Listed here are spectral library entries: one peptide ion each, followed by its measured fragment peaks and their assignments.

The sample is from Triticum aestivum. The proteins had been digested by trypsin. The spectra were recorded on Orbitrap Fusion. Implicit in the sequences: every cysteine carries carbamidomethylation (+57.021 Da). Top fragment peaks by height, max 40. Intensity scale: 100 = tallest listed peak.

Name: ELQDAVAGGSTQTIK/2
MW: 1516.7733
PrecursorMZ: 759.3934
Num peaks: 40
120.080 5
129.102 24 y(1)-18
130.086 5 y(1)-17
138.037 4
138.047 5
138.056 5
138.063 7
138.070 6
138.076 5
138.082 4
138.088 4
138.093 5
141.102 5
143.117 6
147.113 5 y(1)
169.096 7
197.128 8
201.087 4
215.139 22 a(2)
216.134 6
225.123 5 b(2)-18
244.092 6 QD internal
299.061 7
315.129 6 QDA internal
324.616 5
353.181 19 b(3)-18
432.154 7
432.191 5
468.207 38 b(4)-18
510.226 5
539.247 15 b(5)-18
557.259 6 b(5)
734.404 7 y(7)
791.425 69 y(8)
862.460 100 y(9)
961.526 40 y(10)
1032.568 17 y(11)
1147.599 16 y(12)
1490.509 7
1490.714 8
Posterior probability: 99%

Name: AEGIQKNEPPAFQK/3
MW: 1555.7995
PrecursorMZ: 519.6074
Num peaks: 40
120.080 4 immonium F
129.102 28 y(1)-18
136.075 5
138.115 4
138.124 4
138.131 5
143.118 19
147.112 14 y(1)
155.081 10
167.055 30
173.092 36 a(2)
175.119 6
177.102 4
199.169 10
201.086 23 b(2)
239.095 11
240.134 11
258.107 10 b(3)
258.144 4 y(2)-17
299.061 100
299.171 5 GIQ internal
324.721 4
324.750 4
324.773 5
343.197 4
344.194 21 y(6)^2+
344.976 14
359.028 6
415.036 14
422.238 9 y(3)
585.302 5 y(10)-17^2+
590.328 27 y(5)
604.321 5
670.355 13 y(6)-17
678.866 12 y(12)^2+
687.381 46 y(6)
717.403 4
902.123 4
930.467 6 y(8)
1491.212 9
Posterior probability: 99%

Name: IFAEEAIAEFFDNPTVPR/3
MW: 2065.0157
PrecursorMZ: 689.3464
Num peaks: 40
120.080 100 immonium F
133.086 7
175.119 10 y(1)
201.087 31 AE internal
219.112 6 FA internal
233.164 35 a(2)
255.145 10 y(2)-17
261.159 23 b(2)
267.148 8 FF-28 internal
272.171 83 y(2)
285.173 23 y(5)^2+
295.142 6 FF internal
314.170 6 EAI internal
325.169 9
330.128 16 AEE internal
332.197 7 b(3)
348.155 11 FAE internal
371.239 13 y(3)
401.165 12 AEEA internal
461.238 9 b(4)
472.286 18 y(4)
477.196 7 FAEE internal
514.249 9
548.234 12
551.329 7 y(5)-18
569.340 82 y(5)
633.323 6 a(6)
661.317 28 b(6)
683.383 41 y(6)
732.355 13
774.402 14 b(7)
798.409 47 y(7)
819.566 6
845.439 8 b(8)
861.398 10
945.477 29 y(8)
955.993 7
974.487 10 b(9)
1092.545 15 y(9)
1221.596 7 y(10)
Posterior probability: 99%